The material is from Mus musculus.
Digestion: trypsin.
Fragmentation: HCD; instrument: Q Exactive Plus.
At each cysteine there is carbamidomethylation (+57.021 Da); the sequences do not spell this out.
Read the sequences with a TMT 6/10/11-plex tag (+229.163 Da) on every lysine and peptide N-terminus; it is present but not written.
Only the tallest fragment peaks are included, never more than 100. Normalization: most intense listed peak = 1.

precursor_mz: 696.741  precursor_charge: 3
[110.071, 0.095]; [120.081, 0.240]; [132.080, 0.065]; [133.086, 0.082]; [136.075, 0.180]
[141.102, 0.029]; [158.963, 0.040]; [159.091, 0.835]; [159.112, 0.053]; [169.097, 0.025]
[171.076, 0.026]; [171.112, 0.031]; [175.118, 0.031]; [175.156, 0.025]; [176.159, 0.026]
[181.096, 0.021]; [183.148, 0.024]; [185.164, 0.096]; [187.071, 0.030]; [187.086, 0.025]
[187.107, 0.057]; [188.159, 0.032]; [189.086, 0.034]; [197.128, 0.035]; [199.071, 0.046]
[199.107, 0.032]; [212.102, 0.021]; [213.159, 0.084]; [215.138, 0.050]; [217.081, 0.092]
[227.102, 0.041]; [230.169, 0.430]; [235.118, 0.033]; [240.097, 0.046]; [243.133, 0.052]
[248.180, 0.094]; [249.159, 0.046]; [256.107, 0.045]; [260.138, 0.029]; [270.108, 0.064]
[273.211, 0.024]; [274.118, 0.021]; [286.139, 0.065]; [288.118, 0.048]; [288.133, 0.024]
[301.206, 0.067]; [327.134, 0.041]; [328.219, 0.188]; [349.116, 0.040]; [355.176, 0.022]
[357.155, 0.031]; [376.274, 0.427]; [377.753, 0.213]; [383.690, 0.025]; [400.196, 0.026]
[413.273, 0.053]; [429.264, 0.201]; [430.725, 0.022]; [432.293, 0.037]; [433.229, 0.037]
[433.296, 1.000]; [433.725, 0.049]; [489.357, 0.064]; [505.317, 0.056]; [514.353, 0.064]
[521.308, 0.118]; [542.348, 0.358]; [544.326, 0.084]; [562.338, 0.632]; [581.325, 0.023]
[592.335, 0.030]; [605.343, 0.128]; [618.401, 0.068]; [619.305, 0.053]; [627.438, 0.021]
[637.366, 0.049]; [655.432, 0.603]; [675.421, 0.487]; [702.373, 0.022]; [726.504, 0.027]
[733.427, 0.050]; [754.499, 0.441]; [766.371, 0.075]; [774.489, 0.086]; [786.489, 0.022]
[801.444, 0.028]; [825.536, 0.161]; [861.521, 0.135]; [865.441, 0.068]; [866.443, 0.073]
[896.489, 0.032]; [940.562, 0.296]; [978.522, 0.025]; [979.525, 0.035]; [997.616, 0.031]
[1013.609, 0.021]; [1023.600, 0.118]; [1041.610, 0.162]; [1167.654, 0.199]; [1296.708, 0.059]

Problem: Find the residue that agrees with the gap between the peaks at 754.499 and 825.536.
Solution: The match is alanine (A): gap 71.037, residue mass 71.037.

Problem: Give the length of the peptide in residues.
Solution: The peptide has 15 residues.

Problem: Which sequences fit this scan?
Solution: AQILVADTWSVLEGK
Probability correct: 99%

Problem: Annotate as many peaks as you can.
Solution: 376.27 y1, 433.30 y2, 562.34 y3, 675.42 y4, 774.49 y5, 861.52 y6, 301.21 b1, 429.26 b2, 542.35 b3, 655.43 b4, 754.50 b5, 825.54 b6, 940.56 b7, 1041.61 b8, 544.33 y3-H2O, 1023.60 b8-H2O, 1296.71 b10-H2O, 273.21 a1, 514.35 a3, 627.44 a4, 726.50 a5, 1013.61 a8, 159.11 internal-SV-CO, 169.10 internal-SV-H2O, 171.11 internal-VA, 185.16 internal-LV-CO, 187.07 internal-AD, 187.11 internal-SV, 189.09 internal-DT-CO, 199.07 internal-DT-H2O, 213.16 internal-LV, 215.14 internal-LE-CO, 217.08 internal-DT, 243.13 internal-LE, 256.11 internal-WS-H2O, 260.14 internal-TW-CO, 270.11 internal-ADT-H2O, 274.12 internal-WS, 286.14 internal-VAD, 288.12 internal-ADT, 288.13 internal-TW, 159.09 imm(W), 230.17 intact tag